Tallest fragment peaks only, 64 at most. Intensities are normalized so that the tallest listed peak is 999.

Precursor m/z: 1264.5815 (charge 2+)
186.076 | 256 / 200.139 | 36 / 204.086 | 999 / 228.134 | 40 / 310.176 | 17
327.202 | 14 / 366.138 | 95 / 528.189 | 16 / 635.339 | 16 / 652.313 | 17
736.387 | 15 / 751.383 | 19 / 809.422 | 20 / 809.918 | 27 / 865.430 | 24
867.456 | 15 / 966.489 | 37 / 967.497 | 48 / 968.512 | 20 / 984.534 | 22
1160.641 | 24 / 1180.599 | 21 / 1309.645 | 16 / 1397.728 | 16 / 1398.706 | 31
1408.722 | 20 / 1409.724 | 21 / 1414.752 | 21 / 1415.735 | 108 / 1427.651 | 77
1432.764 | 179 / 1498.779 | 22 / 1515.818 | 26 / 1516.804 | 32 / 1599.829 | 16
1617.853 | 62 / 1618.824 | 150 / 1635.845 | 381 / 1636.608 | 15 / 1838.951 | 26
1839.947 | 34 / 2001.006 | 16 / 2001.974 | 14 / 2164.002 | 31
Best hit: QVVETLTNVN[Glycan:HexNAc3Hex3]STK
Posterior probability: 0.90
Modifications: an N-glycan of composition HexNAc3Hex3 on N10 | Formula: C102H174N20O53 | Monoisotopic mass: 2527.1535 Da | Error: -2.0 ppm | Intensity explained: 71% | Backbone bonds with an ion: 3 of 12 | Protein: Uncharacterized protein (PTTT1_LOCUS30580, A0A8J9X5B4) | Protein positions: 104-116 | Taxon: Phaeodactylum tricornutum | Measured neutral mass: 2527.148 Da | Order taken from the database: Q1-V2, E4-V9, N10-K13
Peak assignments: 228.13 (b2), 327.20 (b3), 984.53 (b9), 310.18 (b3-NH3), 867.46 (b8-H2O), 967.50 (b9-NH3), 200.14 (a2), 186.08 (HexNAc-H2O), 204.09 (HexNAc), 366.14 (HexHexNAc), 528.19 (Hex2HexNAc), 1432.76 (Y0), 1635.85 (Y1), 1838.95 (Y2), 2001.01 (Y3), 1839.95 (Y2+i)

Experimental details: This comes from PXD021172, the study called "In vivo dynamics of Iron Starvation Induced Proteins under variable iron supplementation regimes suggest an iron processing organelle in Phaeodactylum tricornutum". Source species: Phaeodactylum tricornutum. Conditions of this sample: material: cells. For digestion, trypsin was used. Which instrument? Q Exactive Plus.